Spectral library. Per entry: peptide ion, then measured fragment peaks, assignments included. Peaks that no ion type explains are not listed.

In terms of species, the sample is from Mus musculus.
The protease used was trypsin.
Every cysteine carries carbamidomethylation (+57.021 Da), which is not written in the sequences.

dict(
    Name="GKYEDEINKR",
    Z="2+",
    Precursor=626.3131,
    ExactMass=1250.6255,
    mzs=[286.1869, 303.2147, 321.1885, 417.2552, 460.2245, 530.3334, 589.2867, 593.2456, 641.3648, 659.3795, 722.2971, 774.4017, 835.3817, 886.4351, 903.4420, 1066.5018, 1077.5417],
    intensities=[50, 79, 57, 62, 53, 238, 60, 306, 57, 380, 107, 653, 61, 167, 1000, 925, 81],
    label=["y2-NH3", "y2", "a3", "y3", "b4-H2O", "y4", "y9-NH3^2", "b5", "y5-H2O", "y5", "b6", "y6", "b7", "y7-NH3", "y7", "y8", "b9"]
)
Confidence in the match: confident, 99%